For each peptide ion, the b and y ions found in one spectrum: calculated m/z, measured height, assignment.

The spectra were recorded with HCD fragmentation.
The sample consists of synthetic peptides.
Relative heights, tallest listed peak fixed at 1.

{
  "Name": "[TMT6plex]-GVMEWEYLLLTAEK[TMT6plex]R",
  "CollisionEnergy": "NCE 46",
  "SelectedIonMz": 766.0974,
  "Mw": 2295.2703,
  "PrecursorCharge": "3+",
  "mz_array": [175.119,266.692,287.192,366.732,386.260,417.256,473.798,517.301,530.340,532.377,586.882,646.343,661.419,732.457,832.422,946.588,961.465,1059.672,1124.528,1172.756,1237.612,1335.820,1350.697,1464.862],
  "intensity_array": [0.39,0.13,0.40,0.02,0.54,0.02,0.03,0.39,0.03,0.25,0.01,1.00,0.03,0.06,0.36,0.11,0.58,0.11,0.16,0.05,0.04,0.04,0.02,0.02],
  "assignment": ["y1","y2^2","b1","y4^2","b2","y5^2","y6^2","b3","y7^2","y2","y8^2","b4","y3","y4","b5","y6","b6","y7","b7","y8","b8","y9","b9","y10"]
}

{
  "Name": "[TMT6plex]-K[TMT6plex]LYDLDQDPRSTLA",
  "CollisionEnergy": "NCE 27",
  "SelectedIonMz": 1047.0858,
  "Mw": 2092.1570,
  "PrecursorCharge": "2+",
  "mz_array": [587.428,644.373,700.512,851.980,863.576,887.458,978.602,1002.562,1115.569,1206.714,1449.799],
  "intensity_array": [0.03,1.00,0.01,0.01,0.01,0.06,0.08,0.02,0.05,0.08,0.34],
  "assignment": ["b1","y6","b2","b10^2","b3","y8","b4","b13^2","y10","b6","b8"]
}

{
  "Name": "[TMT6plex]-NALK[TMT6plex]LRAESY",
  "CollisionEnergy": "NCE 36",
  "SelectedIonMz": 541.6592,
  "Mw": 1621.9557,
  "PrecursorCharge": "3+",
  "mz_array": [182.081,269.113,344.213,415.250,443.300,499.842,528.334,625.294,640.382,677.932,738.378,1095.636],
  "intensity_array": [0.38,0.27,0.18,0.31,1.00,0.38,0.14,0.05,0.28,0.05,0.12,0.04],
  "assignment": ["y1","y2","b1","b2","b4^2","b5^2","b3","y5","y9^2","b8^2","y6","y7"]
}

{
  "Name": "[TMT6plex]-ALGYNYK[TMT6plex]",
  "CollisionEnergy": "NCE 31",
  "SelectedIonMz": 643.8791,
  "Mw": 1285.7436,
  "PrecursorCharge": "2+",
  "mz_array": [301.207,376.276,414.291,471.313,539.339,634.376,653.382,748.419,816.445,873.467,911.482,986.551],
  "intensity_array": [0.93,0.37,0.74,0.35,0.30,0.36,0.48,0.34,0.23,1.00,0.22,0.80],
  "assignment": ["b1","y1","b2","b3","y2","b4","y3","b5","y4","y5","b6","y6"]
}

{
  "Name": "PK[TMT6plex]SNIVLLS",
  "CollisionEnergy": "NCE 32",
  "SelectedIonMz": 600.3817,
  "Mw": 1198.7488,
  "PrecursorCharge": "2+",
  "mz_array": [106.050,219.134,328.700,332.218,385.242,431.286,434.776,455.318,491.318,542.350,547.860,656.393,769.477,868.545,981.629],
  "intensity_array": [0.01,0.10,0.59,0.02,1.00,0.01,0.75,0.15,0.36,0.10,0.05,0.23,0.32,0.41,0.19],
  "assignment": ["y1","y2","b4^2","y3","b5^2","y4","b6^2","b2","b7^2","b3","b8^2","b4","b5","b6","b7"]
}

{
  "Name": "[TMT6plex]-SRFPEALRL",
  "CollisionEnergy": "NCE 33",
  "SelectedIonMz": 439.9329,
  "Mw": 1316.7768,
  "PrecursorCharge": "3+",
  "mz_array": [237.155,310.690,349.713,401.287,423.737,459.256,472.324,515.798,601.367,698.420],
  "intensity_array": [1.00,0.14,0.43,0.14,0.57,0.57,0.71,0.43,0.43,0.57],
  "assignment": ["b2^2","b3^2","y6^2","y3","b5^2","b6^2","y4","b7^2","y5","y6"]
}

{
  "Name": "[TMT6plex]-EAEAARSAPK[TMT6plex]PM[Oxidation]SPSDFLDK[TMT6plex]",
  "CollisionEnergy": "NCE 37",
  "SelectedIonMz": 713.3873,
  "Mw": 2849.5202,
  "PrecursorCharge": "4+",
  "mz_array": [359.213,376.276,429.238,430.250,472.754,490.621,491.303,508.272,522.972,525.787,559.292,571.983,580.320,600.994,604.387,630.330,662.356,691.347,700.698,701.367,735.427,749.721,751.455,764.752,787.416,825.758,831.445,857.468,866.482,918.503,953.514,1050.567,1137.599,1238.133],
  "intensity_array": [0.13,1.00,0.17,0.10,0.07,0.17,0.70,0.07,0.03,0.07,0.27,0.07,0.07,0.10,0.43,0.17,0.03,0.03,0.40,0.33,0.10,0.10,0.57,0.07,0.03,0.10,0.03,0.03,0.17,0.07,0.13,0.33,0.10,0.10],
  "assignment": ["b1","y1","b6^2","b2","b7^2","b10^3","y2","b8^2","b11^3","y7^2","b3","b12^3","y11^3","b13^3","y3","b4","b15^3","y10^2","b16^3","b5","b10^2","b17^3","y4","y17^3","b18^3","b19^3","y19^3","b6","y5","y12^2","y6","y7","y8","b19^2"]
}

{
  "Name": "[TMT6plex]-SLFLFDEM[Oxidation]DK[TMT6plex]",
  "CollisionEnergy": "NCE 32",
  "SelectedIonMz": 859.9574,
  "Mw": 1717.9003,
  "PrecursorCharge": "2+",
  "mz_array": [317.202,376.276,430.286,491.303,577.355,638.338,690.439,767.381,837.507,882.408,952.534,1029.476,1081.577,1142.560,1289.629,1343.639,1402.713],
  "intensity_array": [0.40,1.00,0.49,0.15,0.65,0.06,0.55,0.18,0.25,0.10,0.70,0.18,0.20,0.12,0.09,0.16,0.04],
  "assignment": ["b1","y1","b2","y2","b3","y3","b4","y4","b5","y5","b6","y6","b7","y7","y8","b9","y9"]
}

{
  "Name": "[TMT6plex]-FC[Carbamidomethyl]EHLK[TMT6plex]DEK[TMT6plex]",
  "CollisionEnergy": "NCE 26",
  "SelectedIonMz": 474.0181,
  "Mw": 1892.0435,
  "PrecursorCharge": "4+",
  "mz_array": [364.234,376.276,377.239,402.189,409.920,425.242,452.934,458.731,463.585,489.305,505.318,506.599,537.269,545.847,614.377,620.345,666.312,678.898,803.371],
  "intensity_array": [0.01,0.18,0.02,0.74,0.22,0.35,0.03,0.18,0.43,0.95,0.23,0.08,0.08,1.00,0.15,0.22,0.31,0.02,0.10],
  "assignment": ["y5^3","y1","b1","b4^2","y6^3","b6^3","y7^3","b5^2","b7^3","y4^2","y2","b8^3","b2","y5^2","y6^2","y3","b3","y7^2","b4"]
}

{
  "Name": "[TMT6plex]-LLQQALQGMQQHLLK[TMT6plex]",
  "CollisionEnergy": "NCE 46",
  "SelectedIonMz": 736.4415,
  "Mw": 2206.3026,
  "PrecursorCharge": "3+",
  "mz_array": [343.254,370.255,376.276,456.338,489.360,584.397,602.444,712.456,739.503,783.493,867.561,896.577,995.620,1024.635,1081.657,1183.682,1212.697,1340.756],
  "intensity_array": [0.73,0.04,0.93,0.73,1.00,0.94,0.66,0.95,0.26,0.94,0.03,0.32,0.01,0.14,0.14,0.02,0.04,0.01],
  "assignment": ["b1","y4^2","y1","b2","y2","b3","y3","b4","y4","b5","y5","b6","y6","b7","b8","y8","b9","b10"]
}

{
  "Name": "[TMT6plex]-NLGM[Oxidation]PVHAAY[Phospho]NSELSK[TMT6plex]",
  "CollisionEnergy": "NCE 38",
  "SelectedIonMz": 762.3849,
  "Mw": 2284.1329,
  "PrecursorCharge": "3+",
  "mz_array": [344.213,376.276,457.297,463.308,497.771,514.319,533.289,568.808,576.392,661.354,690.323,705.434,714.840,747.344,792.466,812.900,857.475,906.509,955.439,1149.539,1220.576,1291.613,1428.672],
  "intensity_array": [0.23,0.60,0.18,0.90,0.74,0.48,0.43,0.23,0.63,1.00,0.11,0.34,0.31,0.06,0.52,0.21,0.42,0.37,0.27,0.18,0.31,0.29,0.05],
  "assignment": ["b1","y1","b2","y2","b7^2","b3","b8^2","b9^2","y3","b4","b10^2","y4","y10^2","b11^2","y5","y12^2","b6","y6","b15^2","y7","y8","y9","y10"]
}

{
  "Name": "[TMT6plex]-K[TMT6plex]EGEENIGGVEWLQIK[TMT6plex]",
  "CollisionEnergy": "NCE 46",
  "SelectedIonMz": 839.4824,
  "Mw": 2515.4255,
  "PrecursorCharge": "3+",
  "mz_array": [294.218,358.739,376.276,387.250,451.771,489.360,516.292,573.314,587.428,617.418,629.856,658.367,686.877,716.471,730.502,736.411,773.492,800.933,902.535,916.582,1031.577,1145.620,1258.704,1315.726,1372.747],
  "intensity_array": [0.06,0.15,1.00,0.08,0.33,0.49,0.42,0.75,0.16,0.23,0.09,0.18,0.15,0.08,0.11,0.02,0.04,0.01,0.09,0.01,0.07,0.12,0.01,0.02,0.02],
  "assignment": ["b1^2","b2^2","y1","b3^2","b4^2","y2","b5^2","b6^2","b1","y3","b7^2","b8^2","b9^2","b2","y4","b10^2","b3","b11^2","b4","y5","b5","b6","b7","b8","b9"]
}

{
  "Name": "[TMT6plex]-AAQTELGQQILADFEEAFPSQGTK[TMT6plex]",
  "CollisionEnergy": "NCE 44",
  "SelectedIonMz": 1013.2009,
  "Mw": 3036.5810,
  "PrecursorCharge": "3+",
  "mz_array": [301.207,372.244,376.276,423.748,477.323,500.303,534.345,601.351,662.403,730.393,749.435,843.477,846.488,900.499,993.557,1028.557,1064.594,1156.616,1193.636,1269.700],
  "intensity_array": [0.13,0.15,0.29,0.01,0.11,0.29,0.29,0.21,0.09,1.00,0.16,0.43,0.56,0.30,0.10,0.30,0.03,0.25,0.02,0.06],
  "assignment": ["b1","b2","y1","y6^2","y2","b3","y3","b4","y4","b5","y5","b6","y6","b7","y7","b8","y8","b9","y9","b10"]
}